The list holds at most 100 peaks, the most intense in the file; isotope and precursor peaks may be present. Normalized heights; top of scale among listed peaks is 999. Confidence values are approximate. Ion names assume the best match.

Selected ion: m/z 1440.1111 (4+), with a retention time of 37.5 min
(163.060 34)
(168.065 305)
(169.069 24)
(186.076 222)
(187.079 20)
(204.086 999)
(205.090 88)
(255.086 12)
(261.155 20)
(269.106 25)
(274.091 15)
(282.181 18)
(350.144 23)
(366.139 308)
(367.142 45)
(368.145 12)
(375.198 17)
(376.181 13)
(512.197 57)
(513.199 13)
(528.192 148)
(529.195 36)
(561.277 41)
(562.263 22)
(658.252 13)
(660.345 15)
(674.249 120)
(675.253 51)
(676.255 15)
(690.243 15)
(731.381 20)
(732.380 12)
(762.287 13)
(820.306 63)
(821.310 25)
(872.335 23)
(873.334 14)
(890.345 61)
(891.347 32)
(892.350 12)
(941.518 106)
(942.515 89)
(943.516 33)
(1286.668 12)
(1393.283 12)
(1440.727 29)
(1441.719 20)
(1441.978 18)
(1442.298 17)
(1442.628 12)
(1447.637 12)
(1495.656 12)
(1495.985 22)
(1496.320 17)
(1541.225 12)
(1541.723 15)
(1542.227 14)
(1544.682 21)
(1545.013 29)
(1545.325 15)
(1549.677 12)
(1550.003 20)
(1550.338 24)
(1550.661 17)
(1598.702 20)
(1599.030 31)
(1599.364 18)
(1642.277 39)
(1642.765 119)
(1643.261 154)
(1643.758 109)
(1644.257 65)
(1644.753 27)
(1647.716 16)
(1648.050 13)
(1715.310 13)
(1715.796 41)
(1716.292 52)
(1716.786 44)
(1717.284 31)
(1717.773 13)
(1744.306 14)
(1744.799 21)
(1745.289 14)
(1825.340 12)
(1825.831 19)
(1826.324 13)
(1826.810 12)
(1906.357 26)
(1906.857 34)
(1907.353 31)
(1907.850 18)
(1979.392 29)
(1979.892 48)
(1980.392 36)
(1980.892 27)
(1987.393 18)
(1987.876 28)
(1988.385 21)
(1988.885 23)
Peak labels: no assignments
Putative peptide: unassigned

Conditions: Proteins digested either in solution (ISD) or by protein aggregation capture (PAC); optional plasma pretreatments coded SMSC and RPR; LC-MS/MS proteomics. Digestion of the proteins employed trypsin. Fragmentation method: HCD.